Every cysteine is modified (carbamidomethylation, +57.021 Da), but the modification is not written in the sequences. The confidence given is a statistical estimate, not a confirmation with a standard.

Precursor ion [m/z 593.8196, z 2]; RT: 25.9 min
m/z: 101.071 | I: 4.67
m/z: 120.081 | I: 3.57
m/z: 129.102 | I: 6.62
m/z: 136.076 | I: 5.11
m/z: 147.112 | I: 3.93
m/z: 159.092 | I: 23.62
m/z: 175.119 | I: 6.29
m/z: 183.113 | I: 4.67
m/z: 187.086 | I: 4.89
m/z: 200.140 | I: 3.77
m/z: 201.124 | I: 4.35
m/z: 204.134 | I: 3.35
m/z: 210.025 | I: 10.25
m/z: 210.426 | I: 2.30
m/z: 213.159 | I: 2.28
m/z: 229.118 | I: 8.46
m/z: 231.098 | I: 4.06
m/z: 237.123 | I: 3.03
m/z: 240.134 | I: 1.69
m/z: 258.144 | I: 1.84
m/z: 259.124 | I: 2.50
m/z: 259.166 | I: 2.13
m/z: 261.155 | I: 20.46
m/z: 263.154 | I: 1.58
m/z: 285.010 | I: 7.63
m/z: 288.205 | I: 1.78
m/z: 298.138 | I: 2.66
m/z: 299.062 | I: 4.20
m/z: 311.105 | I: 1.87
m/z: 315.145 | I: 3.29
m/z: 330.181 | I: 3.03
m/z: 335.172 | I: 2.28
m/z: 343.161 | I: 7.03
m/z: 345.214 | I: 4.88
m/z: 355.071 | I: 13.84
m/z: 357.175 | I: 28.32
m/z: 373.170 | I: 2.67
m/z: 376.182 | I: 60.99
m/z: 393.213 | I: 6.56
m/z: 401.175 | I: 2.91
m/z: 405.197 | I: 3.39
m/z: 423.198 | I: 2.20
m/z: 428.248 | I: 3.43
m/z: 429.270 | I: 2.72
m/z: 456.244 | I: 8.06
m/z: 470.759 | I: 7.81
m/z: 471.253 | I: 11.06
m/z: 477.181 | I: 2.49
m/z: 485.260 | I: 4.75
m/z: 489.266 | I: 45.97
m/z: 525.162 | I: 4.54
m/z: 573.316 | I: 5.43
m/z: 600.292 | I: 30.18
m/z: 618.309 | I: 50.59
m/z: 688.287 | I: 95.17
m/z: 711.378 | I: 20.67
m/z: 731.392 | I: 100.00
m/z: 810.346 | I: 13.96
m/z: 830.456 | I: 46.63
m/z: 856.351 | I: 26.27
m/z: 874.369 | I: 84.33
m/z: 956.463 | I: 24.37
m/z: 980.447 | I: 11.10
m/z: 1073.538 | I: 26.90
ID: LDQVIELN[+0.9840]GGK
Confidence in the match: 99%
Formula: C51H87N13O19
Cleavages seen: 10 of 10
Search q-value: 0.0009
Precursor neutral mass: 1185.625 Da
Annotated peaks: 147.112 = y1, 204.134 = y2, 261.155 = y3, 376.182 = y4, 489.266 = y5, 618.309 = y6, 731.392 = y7, 830.456 = y8, 1073.538 = y10, 229.118 = b2, 357.175 = b3, 456.244 = b4, 129.102 = y1-H2O, 600.292 = y6-H2O, 470.759 = y9-H2O++, 471.253 = y9-NH3++, 201.124 = a2, 428.248 = a4, 213.159 = internal VI, 343.161 = internal DQV, 101.071 = imm Q

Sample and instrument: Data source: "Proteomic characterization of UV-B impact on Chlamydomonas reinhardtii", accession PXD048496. The sample analysed here came from Chlamydomonas reinhardtii. Experimental condition: material: cells, membrane-enriched pellet; treatment: UV-B; time: 16 h; medium: High Salt Medium. The proteins were cleaved with trypsin. These spectra were measured on Q Exactive HF.